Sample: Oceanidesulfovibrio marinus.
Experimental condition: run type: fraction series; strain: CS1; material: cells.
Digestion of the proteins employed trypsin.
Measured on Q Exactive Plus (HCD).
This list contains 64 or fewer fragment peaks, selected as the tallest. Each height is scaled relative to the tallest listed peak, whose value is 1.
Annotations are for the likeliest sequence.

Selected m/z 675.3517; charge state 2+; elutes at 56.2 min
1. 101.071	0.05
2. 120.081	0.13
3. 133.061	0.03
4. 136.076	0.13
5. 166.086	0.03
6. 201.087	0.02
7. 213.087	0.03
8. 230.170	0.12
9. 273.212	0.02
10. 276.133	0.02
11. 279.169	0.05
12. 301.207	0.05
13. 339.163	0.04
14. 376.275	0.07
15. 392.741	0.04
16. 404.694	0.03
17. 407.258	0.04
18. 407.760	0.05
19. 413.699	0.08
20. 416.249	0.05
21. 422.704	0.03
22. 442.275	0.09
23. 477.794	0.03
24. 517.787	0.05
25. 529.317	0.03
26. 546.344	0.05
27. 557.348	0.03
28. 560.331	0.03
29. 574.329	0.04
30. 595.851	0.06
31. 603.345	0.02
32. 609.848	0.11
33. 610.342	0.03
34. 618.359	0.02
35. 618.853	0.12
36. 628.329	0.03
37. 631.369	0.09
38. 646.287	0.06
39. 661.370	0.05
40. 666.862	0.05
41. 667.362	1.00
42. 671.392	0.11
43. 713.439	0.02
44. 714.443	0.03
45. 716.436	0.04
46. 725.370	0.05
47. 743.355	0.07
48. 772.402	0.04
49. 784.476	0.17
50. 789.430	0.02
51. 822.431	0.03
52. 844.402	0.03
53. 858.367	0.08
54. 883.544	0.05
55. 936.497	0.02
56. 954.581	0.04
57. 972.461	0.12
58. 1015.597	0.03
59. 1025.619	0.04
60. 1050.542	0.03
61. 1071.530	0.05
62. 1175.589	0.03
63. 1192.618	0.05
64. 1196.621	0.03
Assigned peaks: 166.09 y1, 279.17 y2, 416.25 b1, 628.33 b3, 743.36 b4, 844.40 b5, 972.46 b6, 1071.53 b7, 101.07 Q immonium, 120.08 F immonium, 230.17 tag ion
Rank 1: [+229.1629]-WPDDTQVLF
Match probability: 90%
Monoisotopic mass: 1348.6866 Da
Precursor mass error: +1.7 ppm
Matched intensity: 17%
Backbone bonds with an ion: 7 of 8
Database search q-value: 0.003
Measured neutral mass: 1348.689 Da
Residues whose order the peaks leave open: P2-D3